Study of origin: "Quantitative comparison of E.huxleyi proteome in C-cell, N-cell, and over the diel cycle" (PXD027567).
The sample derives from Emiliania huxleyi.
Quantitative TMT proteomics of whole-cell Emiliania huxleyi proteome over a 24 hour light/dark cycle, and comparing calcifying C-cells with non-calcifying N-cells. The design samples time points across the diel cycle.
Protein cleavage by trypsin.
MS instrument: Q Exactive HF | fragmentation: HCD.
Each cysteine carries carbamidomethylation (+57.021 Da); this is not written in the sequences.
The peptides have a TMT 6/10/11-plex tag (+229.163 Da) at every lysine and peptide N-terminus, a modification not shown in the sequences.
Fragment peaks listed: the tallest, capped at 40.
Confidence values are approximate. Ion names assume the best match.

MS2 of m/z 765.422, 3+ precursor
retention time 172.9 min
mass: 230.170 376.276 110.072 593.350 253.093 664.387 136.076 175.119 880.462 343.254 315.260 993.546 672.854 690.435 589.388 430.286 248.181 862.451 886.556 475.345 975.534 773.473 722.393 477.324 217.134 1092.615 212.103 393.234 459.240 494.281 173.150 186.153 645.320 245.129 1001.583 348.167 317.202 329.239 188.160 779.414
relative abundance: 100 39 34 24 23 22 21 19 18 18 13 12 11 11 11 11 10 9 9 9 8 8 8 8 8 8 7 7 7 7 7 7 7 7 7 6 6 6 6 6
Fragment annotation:
y1	376.276
y2	475.345
y3	589.388
y4	690.435
b1	393.234
b2	494.281
b3	593.350
b4	722.393
b5	779.414
b6	880.462
b7	993.546
b8	1092.615
b10^2	672.854
y5-CH4SO	773.473
y6-CH4SO	886.556
y7-CH4SO	1001.583
b6-H2O	862.451
b7-H2O	975.534
HD internal	253.093
imm(H)	110.072
imm(Y)	136.076
cleaved tag	230.170
Interpretation: YTVEGTLVHDIM[Oxidation]TNVK - 99%
Chemical formula: C96[13C]8H170N22[15N]2O31S | Calculated monoisotopic mass: 2293.2394 Da | Backbone bonds with an ion: 13 of 15 | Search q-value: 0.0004 | Precursor neutral mass: 2293.244 Da | Residues whose order the peaks leave open: H9-D10, I11-M12